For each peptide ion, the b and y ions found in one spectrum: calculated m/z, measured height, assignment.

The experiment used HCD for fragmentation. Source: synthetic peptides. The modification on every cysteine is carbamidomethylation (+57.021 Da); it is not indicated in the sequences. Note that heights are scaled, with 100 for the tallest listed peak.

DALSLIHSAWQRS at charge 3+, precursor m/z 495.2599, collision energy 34
106.0499 19 y1
187.0713 51 b2
262.1510 4 y2
300.1554 6 b3
387.1874 3 b4
390.2096 13 y3
436.2121 78 y7²⁺
492.7541 28 y8²⁺
549.2961 20 y9²⁺
576.2889 13 y4
592.8122 100 y10²⁺
613.3555 2 b6
647.3260 24 y5
649.3542 53 y11²⁺
684.8727 2 y12²⁺
734.3580 65 y6
871.4169 48 y7
984.5010 10 y8

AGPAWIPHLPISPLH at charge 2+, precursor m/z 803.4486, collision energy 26
156.0768 30 y1
297.1557 14 b4
483.2350 25 b5
596.3191 48 b6
663.3824 20 y6
943.5148 12 b9
1010.5782 100 y9
1123.6622 11 y10
1240.6837 10 b12
1309.7416 12 y11
1450.8206 14 b14

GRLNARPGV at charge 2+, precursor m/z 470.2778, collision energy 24
214.1299 21 b2
272.1605 93 y3
334.7012 100 b6²⁺
411.7383 16 b8²⁺
441.2568 22 b4
613.3416 36 y6
668.3951 15 b6
726.4257 75 y7

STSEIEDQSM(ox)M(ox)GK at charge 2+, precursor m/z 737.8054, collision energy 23
147.1128 4 y1
189.0870 14 b2
204.1343 13 y2
351.1697 12 y3
405.1616 47 b4
498.2051 12 y4
518.2457 33 b5
535.7283 9 y9²⁺
585.2371 30 y5
600.2496 4 y10²⁺
643.7656 51 y11²⁺
647.2883 14 b6
694.2894 7 y12²⁺
713.2957 18 y6
762.3152 7 b7
828.3226 51 y7
890.3738 10 b8
957.3652 100 y8
977.4058 7 b9
1070.4492 38 y9
1124.4412 4 b10
1271.4766 6 b11
1286.5239 14 y11

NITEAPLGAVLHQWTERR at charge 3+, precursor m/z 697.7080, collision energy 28
175.1190 3 y1
228.1343 11 b2
329.1819 2 b3
458.2245 1 b4
529.2617 1 b5
563.2993 1 y8²⁺
676.8627 2 y11²⁺
733.4048 1 y12²⁺
739.3985 1 b7
781.9312 39 y13²⁺
817.4497 24 y14²⁺
875.4482 2 y6
881.9710 24 y15²⁺
932.4948 100 y16²⁺